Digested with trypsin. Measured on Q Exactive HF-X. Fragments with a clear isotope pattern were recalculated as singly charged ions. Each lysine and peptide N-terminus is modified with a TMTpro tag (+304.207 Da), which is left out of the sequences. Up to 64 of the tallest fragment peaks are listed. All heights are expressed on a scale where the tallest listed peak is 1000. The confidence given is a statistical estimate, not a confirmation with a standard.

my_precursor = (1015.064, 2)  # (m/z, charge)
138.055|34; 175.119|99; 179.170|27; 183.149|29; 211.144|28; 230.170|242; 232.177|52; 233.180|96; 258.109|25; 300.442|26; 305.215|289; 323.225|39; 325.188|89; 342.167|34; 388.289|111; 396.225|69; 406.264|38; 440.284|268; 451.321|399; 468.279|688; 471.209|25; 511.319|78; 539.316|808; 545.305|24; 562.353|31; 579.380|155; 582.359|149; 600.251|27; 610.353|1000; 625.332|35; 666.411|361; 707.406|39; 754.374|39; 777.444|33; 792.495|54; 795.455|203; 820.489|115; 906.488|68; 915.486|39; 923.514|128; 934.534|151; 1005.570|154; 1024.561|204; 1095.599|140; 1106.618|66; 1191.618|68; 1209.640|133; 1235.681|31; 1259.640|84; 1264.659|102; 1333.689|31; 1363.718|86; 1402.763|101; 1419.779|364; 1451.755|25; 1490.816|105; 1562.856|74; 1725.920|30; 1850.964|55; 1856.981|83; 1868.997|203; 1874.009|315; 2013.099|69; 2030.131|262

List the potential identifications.
YAAPLNATQESQK, 99%

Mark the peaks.
183.149 PL-28 internal, 211.144 PL internal, 258.109 QE internal, 305.215 whole tag, 325.188 PLN internal, 396.225 APLN internal, 440.284 a1, 451.321 y1, 468.279 b1, 511.319 a2, 539.316 b2, 562.353 y2-17, 579.380 y2, 582.359 a3, 610.353 b3, 625.332 PLNATQ internal, 666.411 y3, 707.406 b4, 777.444 y4-18, 792.495 a5, 795.455 y4, 820.489 b5, 906.488 y5-17, 923.514 y5, 934.534 b6, 1005.570 b7, 1024.561 y6, 1095.599 y7, 1106.618 b8, 1209.640 y8, 1363.718 b10, 1402.763 y10-17, 1419.779 y10, 1490.816 y11

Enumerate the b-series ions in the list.
b1, b2, b3, b4, b5, b6, b7, b8 and b10.